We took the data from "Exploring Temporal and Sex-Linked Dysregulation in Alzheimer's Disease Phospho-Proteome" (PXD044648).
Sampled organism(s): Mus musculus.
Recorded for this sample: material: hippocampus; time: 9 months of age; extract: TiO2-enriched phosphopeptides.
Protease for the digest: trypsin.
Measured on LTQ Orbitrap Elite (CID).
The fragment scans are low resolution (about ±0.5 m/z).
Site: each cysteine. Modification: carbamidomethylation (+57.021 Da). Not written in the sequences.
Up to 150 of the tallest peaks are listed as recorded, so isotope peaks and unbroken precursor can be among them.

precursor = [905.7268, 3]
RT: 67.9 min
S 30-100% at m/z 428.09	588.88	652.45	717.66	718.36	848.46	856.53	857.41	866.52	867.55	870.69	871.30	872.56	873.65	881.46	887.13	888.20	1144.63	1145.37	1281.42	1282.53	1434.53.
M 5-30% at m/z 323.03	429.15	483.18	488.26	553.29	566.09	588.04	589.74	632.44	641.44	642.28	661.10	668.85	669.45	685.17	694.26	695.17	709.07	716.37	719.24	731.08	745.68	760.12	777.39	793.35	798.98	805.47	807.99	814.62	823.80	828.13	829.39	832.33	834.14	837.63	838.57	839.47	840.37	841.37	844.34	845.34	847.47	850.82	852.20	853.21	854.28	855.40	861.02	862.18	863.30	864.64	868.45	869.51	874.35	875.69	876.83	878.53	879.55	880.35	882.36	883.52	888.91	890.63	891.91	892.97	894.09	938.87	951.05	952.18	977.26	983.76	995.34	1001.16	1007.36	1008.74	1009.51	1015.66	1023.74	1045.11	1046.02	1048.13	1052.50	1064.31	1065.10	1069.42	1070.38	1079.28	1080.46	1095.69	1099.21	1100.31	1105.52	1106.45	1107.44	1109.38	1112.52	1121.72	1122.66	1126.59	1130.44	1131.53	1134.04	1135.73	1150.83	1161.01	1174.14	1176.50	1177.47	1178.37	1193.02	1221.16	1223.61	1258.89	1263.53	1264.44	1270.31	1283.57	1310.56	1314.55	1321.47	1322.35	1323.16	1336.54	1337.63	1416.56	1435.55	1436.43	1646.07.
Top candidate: VDLAGS(+79.97)PEQEASGLPDPQQQCPPGAS [90%]
Modified residues: phosphorylation on S6 | Theoretical neutral mass: 2714.1531 Da | Precursor mass error: +2.0 ppm | Explained intensity: 31% | Protein's organism: Mus musculus
Labelled peaks: 428.09 = y5, 429.15 = y5 isotope, 588.04 = y6, 652.45 = b13-H2O++, 661.10 = b13++, 668.85 = b14-H3PO4++, 716.37 = y7, 717.66 = b14++ or b15-H3PO4++, 844.34 = y8, 872.56 = b17++, 977.26 = b9, 1015.66 = b20-H3PO4++, 1064.31 = b20++, 1069.42 = y10, 1070.38 = y10 isotope, 1095.69 = b21-H3PO4++, 1106.45 = b10, 1144.63 = b21++, 1177.47 = b11, 1178.37 = b11 isotope, 1221.16 = b24-H3PO4++, 1263.53 = y12-H2O, 1264.44 = b12, 1281.42 = y12, 1282.53 = y12 isotope, 1321.47 = b13, 1322.35 = b13 isotope, 1336.54 = b14-H3PO4, 1337.63 = b14-H3PO4 isotope, 1416.56 = b14-H2O, 1434.53 = b14, 1435.55 = b14 isotope